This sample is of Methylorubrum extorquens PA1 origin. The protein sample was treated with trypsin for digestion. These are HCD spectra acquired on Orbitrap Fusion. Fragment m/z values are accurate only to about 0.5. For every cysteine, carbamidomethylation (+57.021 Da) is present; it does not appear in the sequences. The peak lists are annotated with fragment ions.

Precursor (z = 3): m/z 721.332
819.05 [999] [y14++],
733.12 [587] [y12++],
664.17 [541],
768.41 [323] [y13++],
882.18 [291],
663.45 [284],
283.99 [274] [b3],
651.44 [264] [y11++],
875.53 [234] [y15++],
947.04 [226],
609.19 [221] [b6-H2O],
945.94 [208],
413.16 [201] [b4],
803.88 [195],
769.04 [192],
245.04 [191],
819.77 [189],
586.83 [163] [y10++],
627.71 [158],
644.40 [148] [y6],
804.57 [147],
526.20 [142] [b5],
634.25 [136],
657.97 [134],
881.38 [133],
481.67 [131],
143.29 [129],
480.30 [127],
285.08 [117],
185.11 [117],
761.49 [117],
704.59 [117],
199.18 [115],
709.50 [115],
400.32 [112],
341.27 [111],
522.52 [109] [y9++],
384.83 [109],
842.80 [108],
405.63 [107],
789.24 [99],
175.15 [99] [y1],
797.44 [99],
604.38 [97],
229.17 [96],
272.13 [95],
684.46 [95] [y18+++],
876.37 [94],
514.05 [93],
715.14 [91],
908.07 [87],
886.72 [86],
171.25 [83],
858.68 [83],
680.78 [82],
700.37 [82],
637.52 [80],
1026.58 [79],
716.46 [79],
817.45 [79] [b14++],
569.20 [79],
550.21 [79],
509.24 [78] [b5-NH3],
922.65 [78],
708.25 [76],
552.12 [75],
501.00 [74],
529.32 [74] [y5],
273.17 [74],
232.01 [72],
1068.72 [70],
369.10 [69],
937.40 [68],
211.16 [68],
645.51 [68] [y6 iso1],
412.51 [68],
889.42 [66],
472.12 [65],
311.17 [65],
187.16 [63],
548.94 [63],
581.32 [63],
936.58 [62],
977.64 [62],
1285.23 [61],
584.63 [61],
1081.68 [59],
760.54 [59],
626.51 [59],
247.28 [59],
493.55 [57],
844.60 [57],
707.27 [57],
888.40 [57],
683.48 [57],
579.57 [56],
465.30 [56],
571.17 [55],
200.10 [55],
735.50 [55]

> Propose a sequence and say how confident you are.
[Gln->pyro-Glu]-QGDELTAYEEGWRDSPIGR
P(correct): 99%
Other contenders: none in contention

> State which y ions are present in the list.
y1, y5, y6, y9, y10, y11, y12, y13, y14, y15 and y18.

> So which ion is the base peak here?
The peak at m/z 819.05 is the ion y14++, which here means the last 14 residues (TAYEEGWRDSPIGR), charge 2+.